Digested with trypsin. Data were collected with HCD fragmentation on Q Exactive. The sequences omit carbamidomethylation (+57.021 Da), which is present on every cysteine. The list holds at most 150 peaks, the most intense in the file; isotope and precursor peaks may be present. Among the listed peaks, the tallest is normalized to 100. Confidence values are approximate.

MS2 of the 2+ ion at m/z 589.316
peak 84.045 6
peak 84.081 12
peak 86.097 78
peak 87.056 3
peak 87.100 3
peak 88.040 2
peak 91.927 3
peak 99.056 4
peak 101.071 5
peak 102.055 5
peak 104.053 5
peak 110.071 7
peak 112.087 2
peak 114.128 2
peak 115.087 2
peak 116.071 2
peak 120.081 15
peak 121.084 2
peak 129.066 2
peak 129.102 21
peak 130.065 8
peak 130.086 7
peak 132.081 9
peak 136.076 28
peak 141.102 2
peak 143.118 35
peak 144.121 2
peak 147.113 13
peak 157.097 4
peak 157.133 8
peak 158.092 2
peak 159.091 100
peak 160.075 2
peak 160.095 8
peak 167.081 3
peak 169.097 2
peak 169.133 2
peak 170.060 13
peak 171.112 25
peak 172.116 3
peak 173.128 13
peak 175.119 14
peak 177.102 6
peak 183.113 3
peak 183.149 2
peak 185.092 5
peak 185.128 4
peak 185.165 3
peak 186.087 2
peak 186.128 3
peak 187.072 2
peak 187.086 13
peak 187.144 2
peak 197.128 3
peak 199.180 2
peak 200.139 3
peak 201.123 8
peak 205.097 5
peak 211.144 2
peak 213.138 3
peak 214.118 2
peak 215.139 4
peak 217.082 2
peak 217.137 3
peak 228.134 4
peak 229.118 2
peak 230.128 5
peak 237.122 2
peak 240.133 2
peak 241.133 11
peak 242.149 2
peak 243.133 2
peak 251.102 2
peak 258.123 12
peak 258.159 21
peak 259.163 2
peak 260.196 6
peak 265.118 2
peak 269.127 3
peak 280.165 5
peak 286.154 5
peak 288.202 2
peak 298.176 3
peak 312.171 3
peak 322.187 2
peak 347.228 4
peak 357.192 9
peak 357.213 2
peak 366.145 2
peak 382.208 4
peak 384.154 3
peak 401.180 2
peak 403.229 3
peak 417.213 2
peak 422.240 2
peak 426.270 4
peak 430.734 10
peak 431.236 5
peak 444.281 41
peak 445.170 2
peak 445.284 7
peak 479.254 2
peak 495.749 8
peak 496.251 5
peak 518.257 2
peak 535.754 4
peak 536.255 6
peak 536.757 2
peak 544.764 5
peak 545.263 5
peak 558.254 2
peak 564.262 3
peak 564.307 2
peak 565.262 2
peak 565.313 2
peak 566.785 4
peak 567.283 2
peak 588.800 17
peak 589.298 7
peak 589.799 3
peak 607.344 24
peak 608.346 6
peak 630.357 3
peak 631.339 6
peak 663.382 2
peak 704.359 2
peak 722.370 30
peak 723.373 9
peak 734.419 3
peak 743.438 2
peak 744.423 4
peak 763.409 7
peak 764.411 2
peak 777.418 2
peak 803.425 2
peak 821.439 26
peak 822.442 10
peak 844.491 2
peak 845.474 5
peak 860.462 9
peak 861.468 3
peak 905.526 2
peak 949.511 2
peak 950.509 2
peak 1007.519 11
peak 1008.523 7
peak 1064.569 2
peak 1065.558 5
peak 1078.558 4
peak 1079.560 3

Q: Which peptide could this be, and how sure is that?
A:
- VAWVN[+0.9840]YPSLK (almost certain)

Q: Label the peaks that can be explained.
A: K-NH3 immonium (84.081) | L/I immonium (86.097) | L/I immonium isotope (87.100) | y1-H2O (129.102) | y1-NH3 (130.086) | Y immonium (136.076) | a2 (143.118) | a2 isotope (144.121) | y1 (147.113) | int PS-CO (157.097) | W immonium (159.091) | W immonium isotope (160.095) | int PS-H2O (167.081) | b2 (171.112) | b2 isotope (172.116) | int SL-CO (173.128) | int SL-H2O (183.113) | int PS (185.092) | int SL (201.123) | int AW-CO (230.128) | int AW (258.123) | int WV-CO (258.159) | int WV-CO isotope (259.163) | y2 (260.196) | int PSL-H2O (280.165) | int WV (286.154) | int PSL (298.176) | y3 (347.228) | b3 (357.192) | int WVN[+0.9840] (401.180) | y4-H2O (426.270) | y4 (444.281) | y4 isotope (445.284) | y8-NH3 2+ (495.749) | y8-NH3 2+ isotope (496.251) | y5 (607.344) | y5 isotope (608.346) | y6-H2O (704.359) | y6 (722.370) | y6 isotope (723.373) | y7-H2O (803.425) | y7 (821.439) | y7 isotope (822.442) | y8 (1007.519) | y8 isotope (1008.523) | y9 (1078.558) | y9 isotope (1079.560)

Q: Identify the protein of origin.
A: O-acetylhomoserine/O-acetylserine sulfhydrylase (Cthe_1842, A3DGI4, Acetivibrio thermocellus), residues 315 to 324.

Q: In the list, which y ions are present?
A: y1, y2, y3, y4, y5, y6, y7, y8 and y9.

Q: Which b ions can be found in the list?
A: b2 and b3.